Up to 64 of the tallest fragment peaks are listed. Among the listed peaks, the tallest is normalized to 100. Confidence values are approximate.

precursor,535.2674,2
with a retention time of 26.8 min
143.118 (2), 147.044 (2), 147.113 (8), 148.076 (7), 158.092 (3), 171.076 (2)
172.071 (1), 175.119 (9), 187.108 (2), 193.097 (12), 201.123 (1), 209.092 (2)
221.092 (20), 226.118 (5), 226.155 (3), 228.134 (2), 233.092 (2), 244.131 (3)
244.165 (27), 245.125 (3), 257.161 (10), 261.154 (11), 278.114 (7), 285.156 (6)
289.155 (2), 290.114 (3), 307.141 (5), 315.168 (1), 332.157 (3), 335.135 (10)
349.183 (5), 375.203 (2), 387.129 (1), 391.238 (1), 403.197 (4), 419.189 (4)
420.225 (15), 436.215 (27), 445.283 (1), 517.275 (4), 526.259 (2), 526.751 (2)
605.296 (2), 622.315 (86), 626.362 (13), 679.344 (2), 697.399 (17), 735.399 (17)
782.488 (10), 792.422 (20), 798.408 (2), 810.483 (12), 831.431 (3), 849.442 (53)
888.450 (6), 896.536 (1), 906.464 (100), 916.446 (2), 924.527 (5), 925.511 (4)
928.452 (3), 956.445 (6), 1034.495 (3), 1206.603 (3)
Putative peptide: YGGGLSVSSSR
ID confidence: very high, 99%
Modifications: none
Elemental formula: C44H72N14O17
Calculated monoisotopic mass: 1068.5200 Da
Bond coverage: 8 of 10
Protein: Keratin, type I cytoskeletal 14 (KRT14, P02533)
Protein positions: 46-56
Taxon: Homo sapiens
Cleavage: one end was not made by the enzyme
Residues the ladder does not order: S6-V7
Annotation:
143.118 (2) <none>, 147.044 (2) <none>, 147.113 (8) <none>, 148.076 (7) <none>, 158.092 (3) <y_1-NH3>, 171.076 (2) <none>
172.071 (1) <int. GGG>, 175.119 (9) <y_1>, 187.108 (2) <int. SV>, 193.097 (12) <a_2>, 201.123 (1) <int. LS>, 209.092 (2) <none>
221.092 (20) <b_2>, 226.118 (5) <none>, 226.155 (3) <none>, 228.134 (2) <int. GGL>, 233.092 (2) <none>, 244.131 (3) <none>
244.165 (27) <none>, 245.125 (3) <y_2-NH3>, 257.161 (10) <none>, 261.154 (11) <none>, 278.114 (7) <b_3>, 285.156 (6) <int. GGGL>
289.155 (2) <none>, 290.114 (3) <none>, 307.141 (5) <a_4>, 315.168 (1) <int. GGLS>, 332.157 (3) <y_3-NH3>, 335.135 (10) <b_4>
349.183 (5) <y_3>, 375.203 (2) <none>, 387.129 (1) <none>, 391.238 (1) <none>, 403.197 (4) <none>, 419.189 (4) <y_4-NH3>
420.225 (15) <none>, 436.215 (27) <y_4>, 445.283 (1) <none>, 517.275 (4) <y_5-H2O>, 526.259 (2) <precursor-H2O++>, 526.751 (2) <precursor-NH3++>
605.296 (2) <none>, 622.315 (86) <y_6>, 626.362 (13) <none>, 679.344 (2) <none>, 697.399 (17) <none>, 735.399 (17) <y_7>
782.488 (10) <none>, 792.422 (20) <y_8>, 798.408 (2) <none>, 810.483 (12) <none>, 831.431 (3) <y_9-H2O>, 849.442 (53) <y_9>
888.450 (6) <y_10-H2O>, 896.536 (1) <none>, 906.464 (100) <y_10>, 916.446 (2) <none>, 924.527 (5) <none>, 925.511 (4) <none>
928.452 (3) <none>, 956.445 (6) <none>, 1034.495 (3) <none>, 1206.603 (3) <none>

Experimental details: Sample source (organism): Homo sapiens. Recorded for this sample: material: laser-microdissected glomeruli (FFPE kidney biopsy); clinical group: dense deposit disease. Digestion of the proteins employed trypsin.